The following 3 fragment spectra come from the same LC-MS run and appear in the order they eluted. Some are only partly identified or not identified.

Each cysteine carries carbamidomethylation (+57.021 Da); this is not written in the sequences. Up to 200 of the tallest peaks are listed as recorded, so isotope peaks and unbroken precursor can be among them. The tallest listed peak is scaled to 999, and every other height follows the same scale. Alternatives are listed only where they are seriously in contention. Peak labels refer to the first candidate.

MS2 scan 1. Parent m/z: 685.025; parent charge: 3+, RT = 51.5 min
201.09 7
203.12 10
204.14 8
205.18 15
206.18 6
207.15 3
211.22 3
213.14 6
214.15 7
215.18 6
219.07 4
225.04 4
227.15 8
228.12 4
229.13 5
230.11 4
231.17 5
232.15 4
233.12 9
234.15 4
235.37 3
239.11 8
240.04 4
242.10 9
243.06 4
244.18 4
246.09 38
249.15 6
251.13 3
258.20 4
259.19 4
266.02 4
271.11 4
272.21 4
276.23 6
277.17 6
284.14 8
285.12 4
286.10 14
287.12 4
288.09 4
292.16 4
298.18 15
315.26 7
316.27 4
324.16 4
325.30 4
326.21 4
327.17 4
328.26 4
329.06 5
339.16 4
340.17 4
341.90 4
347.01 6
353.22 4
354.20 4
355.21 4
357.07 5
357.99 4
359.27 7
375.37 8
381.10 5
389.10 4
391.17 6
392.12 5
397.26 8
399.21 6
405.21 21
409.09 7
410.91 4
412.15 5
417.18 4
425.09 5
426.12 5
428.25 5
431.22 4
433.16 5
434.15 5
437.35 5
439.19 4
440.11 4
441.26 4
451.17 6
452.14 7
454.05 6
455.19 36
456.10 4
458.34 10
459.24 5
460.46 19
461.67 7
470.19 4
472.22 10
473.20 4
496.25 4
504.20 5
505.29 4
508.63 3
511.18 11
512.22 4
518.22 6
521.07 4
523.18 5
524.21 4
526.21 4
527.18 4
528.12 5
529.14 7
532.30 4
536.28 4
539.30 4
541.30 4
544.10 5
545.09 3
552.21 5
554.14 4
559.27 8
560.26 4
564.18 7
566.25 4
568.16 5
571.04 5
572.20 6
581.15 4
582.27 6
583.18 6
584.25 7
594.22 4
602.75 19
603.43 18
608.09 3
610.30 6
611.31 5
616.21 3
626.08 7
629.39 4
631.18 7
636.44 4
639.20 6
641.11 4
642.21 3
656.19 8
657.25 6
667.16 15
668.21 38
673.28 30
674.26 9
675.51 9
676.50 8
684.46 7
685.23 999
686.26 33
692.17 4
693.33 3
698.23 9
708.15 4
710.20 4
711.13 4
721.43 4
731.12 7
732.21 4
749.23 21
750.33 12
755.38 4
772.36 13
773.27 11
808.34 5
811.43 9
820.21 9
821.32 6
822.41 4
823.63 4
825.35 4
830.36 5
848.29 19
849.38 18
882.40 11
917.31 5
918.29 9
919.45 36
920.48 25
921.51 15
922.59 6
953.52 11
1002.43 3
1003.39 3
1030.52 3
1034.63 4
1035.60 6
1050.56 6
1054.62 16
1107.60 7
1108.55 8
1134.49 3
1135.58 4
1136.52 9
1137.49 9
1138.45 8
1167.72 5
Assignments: 288.09 y2 +LR, 559.27 y5 +TVA, 673.28 y6 +N, 772.36 y7 +V, 919.45 y8 +F, 1050.56 y9 +M, 1107.60 y10 +G, 602.75 y11 2+ +P, 239.11 b2 +TH, 451.17 b4 +PD, 564.18 b5 +L, 1134.49 b11, 848.29 b16 2+, 560.26 y5 M+1, 674.26 y6 M+1, 920.48 y8 M+1
Candidate peptides:
  THPDLQ[Deamidated]GVPGMFVNTVALR, probability 80%
  another sequence or form, probability 20%

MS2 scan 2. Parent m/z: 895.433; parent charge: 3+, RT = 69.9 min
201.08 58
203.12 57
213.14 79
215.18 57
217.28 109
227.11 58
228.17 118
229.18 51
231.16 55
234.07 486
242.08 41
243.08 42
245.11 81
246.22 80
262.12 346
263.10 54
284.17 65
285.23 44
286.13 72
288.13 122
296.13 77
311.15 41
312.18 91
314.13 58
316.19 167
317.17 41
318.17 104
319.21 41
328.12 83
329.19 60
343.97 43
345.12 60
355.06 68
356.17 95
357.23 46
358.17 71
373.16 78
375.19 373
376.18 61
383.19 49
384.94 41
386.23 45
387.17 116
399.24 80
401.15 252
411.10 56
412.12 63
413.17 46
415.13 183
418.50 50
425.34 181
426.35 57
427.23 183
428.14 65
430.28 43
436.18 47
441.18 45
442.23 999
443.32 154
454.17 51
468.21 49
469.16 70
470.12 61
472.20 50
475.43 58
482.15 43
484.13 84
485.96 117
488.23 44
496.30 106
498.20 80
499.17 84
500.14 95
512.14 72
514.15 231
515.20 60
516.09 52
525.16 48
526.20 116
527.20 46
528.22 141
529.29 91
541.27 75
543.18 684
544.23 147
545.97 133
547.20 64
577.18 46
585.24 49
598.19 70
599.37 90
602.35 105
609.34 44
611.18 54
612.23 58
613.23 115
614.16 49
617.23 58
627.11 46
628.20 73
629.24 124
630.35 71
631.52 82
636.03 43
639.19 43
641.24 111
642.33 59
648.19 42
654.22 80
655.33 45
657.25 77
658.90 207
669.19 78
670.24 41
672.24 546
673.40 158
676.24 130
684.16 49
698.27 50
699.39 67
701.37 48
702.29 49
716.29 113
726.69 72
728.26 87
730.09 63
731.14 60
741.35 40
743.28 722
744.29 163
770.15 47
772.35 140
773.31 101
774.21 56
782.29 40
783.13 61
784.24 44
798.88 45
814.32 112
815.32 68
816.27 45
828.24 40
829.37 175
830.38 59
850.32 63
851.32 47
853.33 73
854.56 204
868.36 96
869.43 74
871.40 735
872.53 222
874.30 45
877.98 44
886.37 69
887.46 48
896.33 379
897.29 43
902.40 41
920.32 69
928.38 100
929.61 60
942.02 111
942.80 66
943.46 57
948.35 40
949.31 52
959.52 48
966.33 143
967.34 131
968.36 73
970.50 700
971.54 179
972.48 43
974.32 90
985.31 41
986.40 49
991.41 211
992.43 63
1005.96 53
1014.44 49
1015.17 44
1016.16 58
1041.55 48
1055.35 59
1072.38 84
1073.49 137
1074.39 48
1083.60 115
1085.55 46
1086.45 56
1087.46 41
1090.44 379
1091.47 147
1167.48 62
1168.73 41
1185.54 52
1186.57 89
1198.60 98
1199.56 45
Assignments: no assignments
Candidate peptides: unknown

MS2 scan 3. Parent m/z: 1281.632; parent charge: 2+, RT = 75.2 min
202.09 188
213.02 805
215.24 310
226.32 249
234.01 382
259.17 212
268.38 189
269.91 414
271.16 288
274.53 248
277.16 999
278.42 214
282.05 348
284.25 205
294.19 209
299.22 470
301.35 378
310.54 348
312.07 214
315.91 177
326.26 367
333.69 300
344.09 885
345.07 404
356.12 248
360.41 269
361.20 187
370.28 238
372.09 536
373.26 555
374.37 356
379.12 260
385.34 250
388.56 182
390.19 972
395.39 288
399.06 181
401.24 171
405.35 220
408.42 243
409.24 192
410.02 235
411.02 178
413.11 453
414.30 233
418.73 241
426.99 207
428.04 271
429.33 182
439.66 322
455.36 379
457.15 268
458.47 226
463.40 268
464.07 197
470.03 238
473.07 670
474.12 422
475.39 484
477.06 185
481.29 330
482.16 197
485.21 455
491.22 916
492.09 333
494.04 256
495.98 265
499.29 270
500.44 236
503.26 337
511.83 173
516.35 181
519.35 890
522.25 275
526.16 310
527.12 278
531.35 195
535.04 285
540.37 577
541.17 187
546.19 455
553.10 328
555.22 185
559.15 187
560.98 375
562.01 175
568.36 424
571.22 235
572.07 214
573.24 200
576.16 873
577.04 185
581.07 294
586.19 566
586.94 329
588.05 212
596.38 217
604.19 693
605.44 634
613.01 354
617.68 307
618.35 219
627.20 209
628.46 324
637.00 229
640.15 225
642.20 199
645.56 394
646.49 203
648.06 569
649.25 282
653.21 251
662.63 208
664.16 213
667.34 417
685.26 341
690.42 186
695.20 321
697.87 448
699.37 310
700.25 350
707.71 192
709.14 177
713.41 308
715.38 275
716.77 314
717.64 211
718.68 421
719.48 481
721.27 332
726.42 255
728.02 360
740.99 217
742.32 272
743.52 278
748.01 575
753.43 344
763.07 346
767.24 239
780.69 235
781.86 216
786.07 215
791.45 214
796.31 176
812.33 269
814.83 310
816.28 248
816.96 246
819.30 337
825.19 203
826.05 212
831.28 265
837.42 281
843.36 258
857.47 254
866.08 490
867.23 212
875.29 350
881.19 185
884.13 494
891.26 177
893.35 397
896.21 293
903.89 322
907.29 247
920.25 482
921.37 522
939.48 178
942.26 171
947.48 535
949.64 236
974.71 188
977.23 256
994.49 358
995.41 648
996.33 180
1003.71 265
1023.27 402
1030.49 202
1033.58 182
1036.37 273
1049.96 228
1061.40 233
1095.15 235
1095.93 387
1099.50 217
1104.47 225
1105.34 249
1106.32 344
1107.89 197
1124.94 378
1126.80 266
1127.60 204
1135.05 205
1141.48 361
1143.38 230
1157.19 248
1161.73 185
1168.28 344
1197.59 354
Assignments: 519.35 y3 +WWK, 648.06 y4 +E, 215.24 b2 +TI, 344.09 b3 +E, 491.22 b4 +M[Oxidation], 604.19 b5 +L, 831.28 b7 +IN, 994.49 b8 +Y, 1105.34 b9-H2O, 866.08 y13 2+ or y6, 492.09 b4 M+1, 649.25 y4 M+1
Candidate peptides:
  TIEM[Oxidation]LINYEPALQYFAEWWK selected as M+1, probability 98%
Elemental formula: C123H173N25O33S
Monoisotopic mass: 2560.2348 Da
Intensity explained: 10%
Species: Bacillus subtilis
Order taken from the database: T1-I2, I6-N7, E9-A16, W18-K20

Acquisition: Sample origin: Bacillus subtilis subsp. subtilis NCIB 3610 = ATCC 6051 = DSM 10. Cell pellets lysed in 6 M guanidine HCl with heating, methanol precipitation, reduction/alkylation (TCEP/CAA) in urea, overnight trypsin digestion, Strata-X desalting; peptides analysed by nanoLC-MS/MS on Orbitrap instruments. The sample: strain: NCIB 3610; material: pellicle biofilm cells; time: 28 h. The sample was digested using trypsin. Method used for fragmentation: HCD. Fragment m/z values are accurate only to about 0.5.